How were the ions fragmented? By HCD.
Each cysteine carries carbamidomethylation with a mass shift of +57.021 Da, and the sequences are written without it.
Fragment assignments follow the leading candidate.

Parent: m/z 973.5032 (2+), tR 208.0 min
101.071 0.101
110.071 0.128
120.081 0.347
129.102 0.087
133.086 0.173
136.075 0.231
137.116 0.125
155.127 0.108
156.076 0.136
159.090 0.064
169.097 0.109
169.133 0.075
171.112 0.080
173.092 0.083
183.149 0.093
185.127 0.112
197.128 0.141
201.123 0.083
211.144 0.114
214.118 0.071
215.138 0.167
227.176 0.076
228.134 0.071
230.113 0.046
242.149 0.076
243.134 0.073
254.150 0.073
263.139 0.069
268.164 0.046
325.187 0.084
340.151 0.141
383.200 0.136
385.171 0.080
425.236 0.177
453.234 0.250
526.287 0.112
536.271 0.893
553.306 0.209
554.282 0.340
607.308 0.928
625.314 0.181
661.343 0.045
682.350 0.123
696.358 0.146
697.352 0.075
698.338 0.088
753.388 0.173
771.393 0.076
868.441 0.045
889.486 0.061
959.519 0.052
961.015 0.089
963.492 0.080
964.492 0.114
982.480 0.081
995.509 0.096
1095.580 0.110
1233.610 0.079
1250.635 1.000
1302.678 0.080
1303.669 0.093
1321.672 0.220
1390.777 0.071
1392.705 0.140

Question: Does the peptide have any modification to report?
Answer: Reportable modification: yes; cyclisation to pyroglutamate on the N-terminus.

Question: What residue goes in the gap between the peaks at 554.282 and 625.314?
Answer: Subtraction gives 71.032, which matches the residue mass of alanine (A) (71.037).

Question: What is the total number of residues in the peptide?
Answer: 19 residues.

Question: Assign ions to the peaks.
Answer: y1+ = 156.076, y3+ = 383.200, y5+ = 553.306, y6+ = 682.350, y7+ = 753.388, y9+ = 995.509, y12+ = 1250.635, y13+ = 1321.672, y13++ = 661.343, y14+ = 1392.705, b3+ = 340.151, b4+ = 453.234, b5+ = 554.282, b6+ = 625.314, b7+ = 696.358, y12-NH3+ = 1233.610, y13-H2O+ = 1303.669, b5-H2O+ = 536.271, b6-H2O+ = 607.308, a4+ = 425.236, a5+ = 526.287, parent-H2O++ = 964.492, internal AP = 169.097, internal GL = 171.112, internal TA = 173.092, internal IA = 185.127, internal LT-H2O = 197.128, internal LT = 215.138, internal LL = 227.176, internal LN = 228.134, internal EI = 243.134, internal PASE = 385.171, imm Q = 101.071, imm H = 110.071

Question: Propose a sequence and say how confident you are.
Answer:
- (pyro)-QDLLTAAPASEIAEGLNLH (prob. 0.90)